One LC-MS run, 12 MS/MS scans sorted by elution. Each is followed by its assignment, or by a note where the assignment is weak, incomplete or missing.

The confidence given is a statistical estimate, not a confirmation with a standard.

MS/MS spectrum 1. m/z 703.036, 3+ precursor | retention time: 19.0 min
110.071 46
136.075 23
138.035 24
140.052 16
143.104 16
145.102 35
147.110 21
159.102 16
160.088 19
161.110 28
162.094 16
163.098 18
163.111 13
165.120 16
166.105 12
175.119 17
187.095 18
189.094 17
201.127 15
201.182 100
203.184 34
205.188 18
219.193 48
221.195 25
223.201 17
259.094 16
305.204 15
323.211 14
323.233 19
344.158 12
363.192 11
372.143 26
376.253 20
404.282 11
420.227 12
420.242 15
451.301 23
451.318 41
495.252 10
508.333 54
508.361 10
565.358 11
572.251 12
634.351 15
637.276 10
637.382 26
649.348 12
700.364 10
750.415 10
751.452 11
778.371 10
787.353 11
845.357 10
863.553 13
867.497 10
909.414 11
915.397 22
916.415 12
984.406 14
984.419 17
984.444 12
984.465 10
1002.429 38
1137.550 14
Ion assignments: 110.071 (Imm-H); 451.318 (y1); 508.333 (y2); 572.251 (b5); 637.382 (y3); 863.553 (y5); 915.397 (b10); 984.419 (b11-H2O); 1002.429 (b11)
Candidates:
#1 M[+15.9949]SHISTGGGASLELLEGK[+304.2054] [0.85]
#2 something unlisted [0.15]
Chemical formula: C82[13C]7H151N24[15N]O31S
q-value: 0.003
Measured neutral mass: 2106.086 Da

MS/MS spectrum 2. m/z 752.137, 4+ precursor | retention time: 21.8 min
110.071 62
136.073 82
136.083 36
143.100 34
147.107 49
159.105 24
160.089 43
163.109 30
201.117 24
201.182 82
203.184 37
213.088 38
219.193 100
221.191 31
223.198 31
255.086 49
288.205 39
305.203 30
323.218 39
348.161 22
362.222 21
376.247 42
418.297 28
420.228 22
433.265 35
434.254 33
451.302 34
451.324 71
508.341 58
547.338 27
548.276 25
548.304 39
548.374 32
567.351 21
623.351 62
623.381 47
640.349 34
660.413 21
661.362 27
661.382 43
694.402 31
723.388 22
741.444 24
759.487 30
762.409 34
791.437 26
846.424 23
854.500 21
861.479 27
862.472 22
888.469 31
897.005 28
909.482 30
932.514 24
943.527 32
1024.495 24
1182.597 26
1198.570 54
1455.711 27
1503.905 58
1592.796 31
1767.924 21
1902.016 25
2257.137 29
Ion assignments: 110.071 (Imm-H); 136.073 (Imm-Y); 376.247 (b1); 451.324 (y1); 508.341 (y2); 623.351 (y3); 640.349 (b3); 694.402 (y4); 723.388 (b4-H2O); 846.424 (b13++); 854.500 (b5); 1024.495 (b16++); 1198.570 (b8); 1455.711 (b11); 1592.796 (b12)
Candidates:
#1 [+304.2054]-ATYTLNDDGTVHVLNETYAN[+0.9840]GK[+304.2054] [0.75]
#2 something unlisted [0.25]
Measured neutral mass: 3004.519 Da

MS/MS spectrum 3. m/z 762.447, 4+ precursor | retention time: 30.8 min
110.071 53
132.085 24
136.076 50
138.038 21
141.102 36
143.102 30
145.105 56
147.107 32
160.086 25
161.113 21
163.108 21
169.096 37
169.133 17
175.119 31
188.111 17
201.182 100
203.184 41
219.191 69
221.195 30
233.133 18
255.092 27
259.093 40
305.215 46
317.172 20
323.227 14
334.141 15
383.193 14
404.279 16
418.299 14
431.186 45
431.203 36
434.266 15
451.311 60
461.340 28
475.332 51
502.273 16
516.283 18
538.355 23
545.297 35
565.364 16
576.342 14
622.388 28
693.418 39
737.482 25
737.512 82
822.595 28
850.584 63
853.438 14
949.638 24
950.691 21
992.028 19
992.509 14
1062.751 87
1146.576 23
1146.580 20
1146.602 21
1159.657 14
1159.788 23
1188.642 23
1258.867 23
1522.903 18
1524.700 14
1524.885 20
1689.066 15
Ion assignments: 110.071 (Imm-H); 334.141 (internal-AFN[+0.9840]); 451.311 (y1); 475.332 (b3++); 516.283 (y8++); 565.364 (y2); 622.388 (y3); 693.418 (y4); 737.512 (b1); 822.595 (a2); 850.584 (b2); 1062.751 (b4); 1146.580 (y9); 1159.788 (b5); 1258.867 (b6); 1689.066 (b10)
Candidates:
#1 [+304.2054]-K[+304.2054]LVLPVPAFN[+0.9840]VIN[+0.9840]GGSHAGNK[+304.2054] [0.85]
#2 [+304.2054]-K[+304.2054]LVLPVPAFNVIN[+0.9840]GGSHAGNK[+304.2054] picked at isotope +1 [0.10]
Chemical formula: C118[13C]21H228N35[15N]3O37
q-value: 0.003
Measured neutral mass: 3045.759 Da

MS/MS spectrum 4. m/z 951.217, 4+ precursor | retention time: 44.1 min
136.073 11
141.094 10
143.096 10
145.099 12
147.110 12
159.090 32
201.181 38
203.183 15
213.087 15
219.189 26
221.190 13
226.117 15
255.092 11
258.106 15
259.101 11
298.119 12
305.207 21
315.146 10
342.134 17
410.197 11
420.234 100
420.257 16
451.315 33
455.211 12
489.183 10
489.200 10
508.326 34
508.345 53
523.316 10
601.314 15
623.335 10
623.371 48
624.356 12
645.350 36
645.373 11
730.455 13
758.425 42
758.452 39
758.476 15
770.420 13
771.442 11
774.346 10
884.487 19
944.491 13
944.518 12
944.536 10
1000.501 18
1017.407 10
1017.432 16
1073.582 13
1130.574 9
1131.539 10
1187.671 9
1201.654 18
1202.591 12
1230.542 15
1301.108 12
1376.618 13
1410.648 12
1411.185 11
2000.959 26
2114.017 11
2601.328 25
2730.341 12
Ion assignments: 159.090 (Imm-W); 420.234 (b1); 451.315 (y1); 489.200 (internal-PDEF); 508.345 (y2); 623.371 (y3); 645.350 (b3); 758.425 (b4); 770.420 (y4); 774.346 (internal-PERFED); 884.487 (y5); 944.518 (b5); 1000.501 (y14++); 1130.574 (y16++); 1301.108 (y19++)
Candidates:
#1 [+304.2054]-DPQIWQEPDEFIPERFEDNEVNFN[+0.9840]GK[+304.2054] [0.90]
Chemical formula: C157[13C]14H249N41[15N]2O55
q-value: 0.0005
Measured neutral mass: 3800.839 Da

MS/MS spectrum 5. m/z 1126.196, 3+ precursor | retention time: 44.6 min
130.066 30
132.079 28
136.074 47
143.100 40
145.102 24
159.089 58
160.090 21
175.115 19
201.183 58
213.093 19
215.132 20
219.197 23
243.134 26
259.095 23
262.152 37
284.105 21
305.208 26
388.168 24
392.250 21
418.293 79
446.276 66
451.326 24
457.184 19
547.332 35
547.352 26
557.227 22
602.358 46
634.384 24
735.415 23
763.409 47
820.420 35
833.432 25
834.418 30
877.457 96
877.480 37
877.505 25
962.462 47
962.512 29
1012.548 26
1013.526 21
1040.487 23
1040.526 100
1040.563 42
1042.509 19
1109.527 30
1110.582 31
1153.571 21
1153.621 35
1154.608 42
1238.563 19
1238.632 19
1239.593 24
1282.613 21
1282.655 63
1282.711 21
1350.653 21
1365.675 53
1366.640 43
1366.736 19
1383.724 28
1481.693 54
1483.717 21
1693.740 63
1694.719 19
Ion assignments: 136.074 (Imm-Y); 159.089 (Imm-W); 243.134 (internal-IE); 262.152 (y2); 418.293 (b1); 446.276 (y4); 547.332 (b2); 602.358 (y6); 634.384 (b3); 735.415 (a4); 763.409 (b4); 820.420 (b5); 833.432 (y8); 877.457 (b6); 962.462 (y9); 1040.526 (b7); 1109.527 (y10); 1153.621 (b8); 1238.563 (y11); 1282.655 (b9); 1365.675 (b10-H2O); 1366.640 (y12); 1481.693 (y13); 1693.740 (y15)
Candidates:
#1 [+304.2054]-IESEGGYIETWNPN[+0.9840]N[+0.9840]QEFEC[+57.0215]AGVALSR [0.30]
#2 [+304.2054]-LESEGGYIETWNPN[+0.9840]N[+0.9840]QEFEC[+57.0215]AGVALSR [0.30]
#3 [+304.2054]-IESEGGYIETWNPNN[+0.9840]QEFEC[+57.0215]AGVALSR picked at isotope +1 [0.30]
Measured neutral mass: 3375.566 Da

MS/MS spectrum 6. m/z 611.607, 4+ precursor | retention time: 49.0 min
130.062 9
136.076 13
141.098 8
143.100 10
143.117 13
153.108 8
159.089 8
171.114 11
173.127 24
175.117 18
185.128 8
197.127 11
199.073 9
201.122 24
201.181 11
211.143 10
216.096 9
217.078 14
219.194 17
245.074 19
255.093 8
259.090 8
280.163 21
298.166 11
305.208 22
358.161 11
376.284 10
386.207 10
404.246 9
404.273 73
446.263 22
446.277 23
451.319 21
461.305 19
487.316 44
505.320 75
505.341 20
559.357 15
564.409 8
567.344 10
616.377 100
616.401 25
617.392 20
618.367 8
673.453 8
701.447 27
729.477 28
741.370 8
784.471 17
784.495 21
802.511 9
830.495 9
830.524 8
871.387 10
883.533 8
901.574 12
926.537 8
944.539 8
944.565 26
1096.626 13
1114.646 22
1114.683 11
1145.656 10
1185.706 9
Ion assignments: 143.117 (internal-GL-CO); 171.114 (internal-GL); 173.127 (internal-VT-CO); 175.117 (y1); 185.128 (internal-LA); 197.127 (internal-PV); 201.122 (internal-VT); 216.096 (internal-NT); 358.161 (internal-N[+0.9840]EL); 376.284 (a1); 404.273 (b1); 446.277 (y4); 487.316 (b2-H2O); 505.320 (b2); 559.357 (y5); 616.377 (y6); 673.453 (a4); 701.447 (b4); 784.495 (b5-H2O); 802.511 (b5); 830.495 (y8); 901.574 (b6); 926.537 (y9-H2O); 944.565 (y9); 1096.626 (y11-H2O); 1114.646 (y11); 1145.656 (b8); 1185.706 (y12)
Candidates:
#1 [+304.2054]-VTPVTVN[+0.9840]ELAGLNTLGISLAR [0.70]
#2 [+304.2054]-VTPVTVNELAGLNTLGISLAR picked at isotope +1 [0.20]
Measured neutral mass: 2442.399 Da

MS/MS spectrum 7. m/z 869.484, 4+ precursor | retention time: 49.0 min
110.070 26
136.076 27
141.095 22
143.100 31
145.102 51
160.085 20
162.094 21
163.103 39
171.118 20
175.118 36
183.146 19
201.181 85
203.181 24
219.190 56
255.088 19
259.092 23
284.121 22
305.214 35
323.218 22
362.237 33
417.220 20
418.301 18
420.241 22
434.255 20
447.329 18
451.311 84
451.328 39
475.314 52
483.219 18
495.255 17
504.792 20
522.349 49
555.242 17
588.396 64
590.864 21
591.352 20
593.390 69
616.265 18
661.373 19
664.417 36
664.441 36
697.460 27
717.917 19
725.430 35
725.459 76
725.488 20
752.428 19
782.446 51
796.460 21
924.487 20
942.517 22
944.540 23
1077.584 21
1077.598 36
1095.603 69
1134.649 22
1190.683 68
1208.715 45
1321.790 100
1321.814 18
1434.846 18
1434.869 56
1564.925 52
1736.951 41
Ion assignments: 110.070 (Imm-H); 284.121 (internal-PGE); 305.214 (tag ion); 362.237 (b1); 447.329 (a2); 451.311 (y1); 475.314 (b2); 504.792 (b7++); 522.349 (y2); 588.396 (b3); 593.390 (y3); 664.441 (y4); 697.460 (a4); 725.459 (b4); 782.446 (b12++); 944.540 (b16-H2O++); 1077.598 (b8-H2O); 1095.603 (b8); 1190.683 (b9-H2O); 1208.715 (b9); 1321.790 (b10); 1434.869 (b11)
Candidates:
#1 [+304.2054]-GLIHPGESILIEPTSGNTGIGLAFMAAAK[+304.2054] picked at isotope +1 [0.40]
#2 [+304.2054]-GLIHPGESILIEPTSGN[+0.9840]TGIGLAFMAAAK[+304.2054] [0.35]
#3 something unlisted [0.25]
Measured neutral mass: 3473.907 Da (M+1 peak)

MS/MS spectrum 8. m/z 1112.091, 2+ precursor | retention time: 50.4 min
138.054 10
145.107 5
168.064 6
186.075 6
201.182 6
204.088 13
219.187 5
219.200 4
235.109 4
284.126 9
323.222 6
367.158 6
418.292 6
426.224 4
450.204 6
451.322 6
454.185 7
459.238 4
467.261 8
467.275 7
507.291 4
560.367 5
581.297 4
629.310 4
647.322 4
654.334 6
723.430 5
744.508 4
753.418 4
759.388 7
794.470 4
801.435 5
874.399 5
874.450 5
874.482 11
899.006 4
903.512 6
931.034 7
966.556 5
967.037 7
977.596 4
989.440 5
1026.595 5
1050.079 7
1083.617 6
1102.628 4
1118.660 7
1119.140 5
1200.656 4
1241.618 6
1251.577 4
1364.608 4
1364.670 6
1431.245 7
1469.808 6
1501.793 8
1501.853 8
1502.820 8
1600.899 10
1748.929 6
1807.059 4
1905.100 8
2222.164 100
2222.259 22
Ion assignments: 418.292 (b1); 560.367 (b3); 759.388 (y7); 874.399 (y8); 989.440 (y9); 1251.577 (y11); 1364.670 (y12)
Candidates:
#1 [+304.2054]-LAALADLYVN[+0.9840]DAFGTAHR [0.75]
#2 something unlisted [0.25]
Measured neutral mass: 2222.167 Da

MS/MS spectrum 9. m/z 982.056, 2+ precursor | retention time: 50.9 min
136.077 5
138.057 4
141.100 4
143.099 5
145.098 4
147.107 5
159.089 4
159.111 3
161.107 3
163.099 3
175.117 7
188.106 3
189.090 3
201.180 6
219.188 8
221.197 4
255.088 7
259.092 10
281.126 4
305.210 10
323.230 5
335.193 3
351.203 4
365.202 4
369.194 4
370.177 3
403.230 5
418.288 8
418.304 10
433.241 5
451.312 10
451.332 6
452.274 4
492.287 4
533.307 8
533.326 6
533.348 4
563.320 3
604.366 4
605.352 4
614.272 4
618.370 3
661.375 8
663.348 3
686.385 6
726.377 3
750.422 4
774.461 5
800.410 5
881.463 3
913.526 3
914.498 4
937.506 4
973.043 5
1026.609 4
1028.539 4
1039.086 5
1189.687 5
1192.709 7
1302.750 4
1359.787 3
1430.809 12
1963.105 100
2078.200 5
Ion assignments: 136.077 (Imm-Y); 175.117 (y1); 403.230 (y3); 418.304 (b1); 533.326 (b2); 604.366 (b3); 661.375 (b4); 686.385 (y6); 774.461 (b5); 800.410 (y7); 913.526 (y8); 973.043 (precursor-H2O++); 1026.609 (y9); 1302.750 (y11); 1359.787 (y12); 1430.809 (y13)
Candidates:
#1 [+304.2054]-IN[+0.9840]AGIYLLNPSVLN[+0.9840]R [0.99]
Chemical formula: C82[13C]7H147N22[15N]O26
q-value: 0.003
Measured neutral mass: 1962.097 Da

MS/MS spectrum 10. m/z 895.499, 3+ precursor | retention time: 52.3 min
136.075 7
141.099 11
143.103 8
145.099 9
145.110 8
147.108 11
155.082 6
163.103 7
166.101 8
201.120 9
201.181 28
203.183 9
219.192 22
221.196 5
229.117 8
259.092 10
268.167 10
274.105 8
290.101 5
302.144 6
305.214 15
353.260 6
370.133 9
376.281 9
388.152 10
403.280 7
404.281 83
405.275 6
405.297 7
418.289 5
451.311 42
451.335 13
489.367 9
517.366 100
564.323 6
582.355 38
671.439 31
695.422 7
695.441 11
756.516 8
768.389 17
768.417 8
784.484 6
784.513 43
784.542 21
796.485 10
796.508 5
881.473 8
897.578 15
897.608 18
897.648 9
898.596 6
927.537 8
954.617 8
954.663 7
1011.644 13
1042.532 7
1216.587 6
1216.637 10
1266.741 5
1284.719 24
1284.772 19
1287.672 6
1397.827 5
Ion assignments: 155.082 (internal-PG); 229.117 (internal-DL); 268.167 (internal-LPG); 274.105 (internal-SAD); 305.214 (tag ion); 376.281 (a1); 404.281 (b1); 451.311 (y1); 489.367 (a2); 517.366 (b2); 582.355 (y2); 671.439 (b4); 695.441 (y3); 784.513 (b5); 796.485 (y4); 897.608 (b6); 927.537 (y5); 954.617 (b7); 1011.644 (b8); 1216.637 (y8); 1266.741 (b11-H2O); 1287.672 (y9); 1397.827 (b12)
Candidates:
#1 [+304.2054]-VLPGLLGGSADLASSN[+0.9840]MTLMK[+304.2054] [0.90]
#2 [+304.2054]-VLPGLLGGSADLASSNMTLMK[+304.2054] picked at isotope +1 [0.05]
Chemical formula: C103[13C]14H202N28[15N]2O36S2
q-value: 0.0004
Measured neutral mass: 2683.475 Da

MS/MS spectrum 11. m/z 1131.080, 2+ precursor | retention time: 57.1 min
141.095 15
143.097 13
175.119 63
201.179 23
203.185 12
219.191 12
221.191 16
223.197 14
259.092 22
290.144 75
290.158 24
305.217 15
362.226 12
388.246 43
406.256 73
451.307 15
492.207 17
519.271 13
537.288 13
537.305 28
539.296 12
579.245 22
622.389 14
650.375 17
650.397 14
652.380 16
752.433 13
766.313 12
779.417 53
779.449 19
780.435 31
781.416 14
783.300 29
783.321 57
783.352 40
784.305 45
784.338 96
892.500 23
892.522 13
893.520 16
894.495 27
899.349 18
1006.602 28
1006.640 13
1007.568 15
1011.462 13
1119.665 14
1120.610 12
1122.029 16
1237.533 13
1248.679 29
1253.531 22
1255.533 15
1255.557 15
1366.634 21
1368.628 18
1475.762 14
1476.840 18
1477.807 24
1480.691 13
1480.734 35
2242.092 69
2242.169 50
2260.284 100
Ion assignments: 175.119 (y1); 290.144 (y2); 406.256 (b1); 492.207 (y4); 537.305 (b2); 579.245 (y5); 622.389 (a3); 650.375 (b3); 766.313 (y7-NH3); 779.417 (b4); 783.321 (y7); 892.522 (b5); 893.520 (b5 isotope); 1120.610 (b7); 1248.679 (b8); 1480.691 (y13)
Candidates:
#1 [+304.2054]-TMLELLN[+0.9840]QLDGFSSDDR picked at isotope +2 [0.60]
#2 [+304.2054]-TMLELLNQLDGFSSDDR picked at isotope +3 [0.25]
#3 something unlisted [0.15]
Measured neutral mass: 2260.145 Da (M+2 peak)

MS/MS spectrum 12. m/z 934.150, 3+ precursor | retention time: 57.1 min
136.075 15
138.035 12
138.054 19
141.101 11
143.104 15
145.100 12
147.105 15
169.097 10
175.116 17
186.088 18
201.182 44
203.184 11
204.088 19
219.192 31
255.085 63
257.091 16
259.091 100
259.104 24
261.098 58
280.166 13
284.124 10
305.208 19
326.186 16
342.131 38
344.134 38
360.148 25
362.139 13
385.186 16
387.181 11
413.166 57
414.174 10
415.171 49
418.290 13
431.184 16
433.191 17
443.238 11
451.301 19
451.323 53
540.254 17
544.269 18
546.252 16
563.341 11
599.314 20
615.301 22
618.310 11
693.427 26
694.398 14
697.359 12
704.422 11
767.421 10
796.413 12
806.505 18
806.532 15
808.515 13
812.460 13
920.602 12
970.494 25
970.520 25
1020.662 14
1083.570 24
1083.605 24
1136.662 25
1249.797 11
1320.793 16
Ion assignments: 175.116 (y1); 186.088 (b2); 326.186 (y3-NH3); 697.359 (b7); 796.413 (b8); 970.494 (y10); 1083.605 (y11)
Candidates:
#1 ANVDPSLVEEVFFGNVISANVGQAPAR [0.55]
#2 something unlisted [0.45]
Measured neutral mass: 2799.428 Da

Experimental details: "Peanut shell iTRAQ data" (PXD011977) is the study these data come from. Derived from Arachis hypogaea. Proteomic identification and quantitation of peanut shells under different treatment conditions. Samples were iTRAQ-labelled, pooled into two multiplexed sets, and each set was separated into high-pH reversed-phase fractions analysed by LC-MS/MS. Conditions of this sample: run type: fraction series; material: shell; extract: high-pH reversed-phase peptide fraction; itraq channels: mixed treatment conditions. Digested with trypsin. The measurements were made on TripleTOF 5600.